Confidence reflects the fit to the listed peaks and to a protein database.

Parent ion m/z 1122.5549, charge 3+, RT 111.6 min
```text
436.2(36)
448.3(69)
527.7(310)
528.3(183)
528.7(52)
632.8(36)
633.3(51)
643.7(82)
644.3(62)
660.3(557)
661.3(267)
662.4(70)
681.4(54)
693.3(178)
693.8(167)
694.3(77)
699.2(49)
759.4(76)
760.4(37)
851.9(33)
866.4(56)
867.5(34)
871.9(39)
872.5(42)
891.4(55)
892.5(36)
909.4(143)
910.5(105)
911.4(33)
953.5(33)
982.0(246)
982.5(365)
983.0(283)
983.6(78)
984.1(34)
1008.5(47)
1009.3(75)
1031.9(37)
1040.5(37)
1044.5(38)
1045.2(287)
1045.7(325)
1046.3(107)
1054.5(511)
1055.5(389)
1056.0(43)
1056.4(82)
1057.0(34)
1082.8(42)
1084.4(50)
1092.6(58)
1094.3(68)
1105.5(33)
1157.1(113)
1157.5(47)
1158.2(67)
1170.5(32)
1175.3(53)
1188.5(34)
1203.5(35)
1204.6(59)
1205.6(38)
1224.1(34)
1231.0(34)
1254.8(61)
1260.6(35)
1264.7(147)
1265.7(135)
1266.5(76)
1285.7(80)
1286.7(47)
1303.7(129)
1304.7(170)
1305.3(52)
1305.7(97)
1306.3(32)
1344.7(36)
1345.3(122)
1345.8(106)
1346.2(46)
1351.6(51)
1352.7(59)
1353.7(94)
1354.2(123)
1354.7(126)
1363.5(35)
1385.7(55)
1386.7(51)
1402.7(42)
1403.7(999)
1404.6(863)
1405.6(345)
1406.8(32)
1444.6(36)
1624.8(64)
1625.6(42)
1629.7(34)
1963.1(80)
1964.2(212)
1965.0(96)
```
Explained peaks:
448.3  y3
660.3  y5
759.4  y6
1054.5  y9
527.7  y9^2
1264.7  y11
632.8  y11^2
1351.6  y12
1624.8  y15
1963.1  y18
982.0  y18^2
436.2  b1
866.4  b4
953.5  b5
1040.5  b6
1203.5  b7
1403.7  b9
1354.2  b22^2
1385.7  b9-H2O
1344.7  b22-H2O^2
661.3  y5+i
760.4  y6+i
867.5  b4+i
1055.5  y9+i
1265.7  y11+i
1386.7  b9-H2O+i
1404.6  b9+i
1625.6  y15+i
Top hit: [TMTpro]-MPM[Oxidation]WSSYTVPQLGDTSPLPPTVPDC[Carbamidomethyl]LR
Est. probability: 0.70
Alternative assignments: [TMTpro]-M[Oxidation]PMWSSYTVPQLGDTSPLPPTVPDC[Carbamidomethyl]LR, 0.30
Localization is not certain.
Observed mass: 3364.643 Da

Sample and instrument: Source species: Macaca mulatta. Conditions of this sample: run type: fraction series; material: seminal fluid; mixed conditions: pre-THC, moderate THC, heavy THC and post-discontinuation samples plus pooled reference. Protein cleavage by trypsin. The peptides were measured on Orbitrap Fusion. Fragment masses are of low resolution, good to about 0.5 m/z.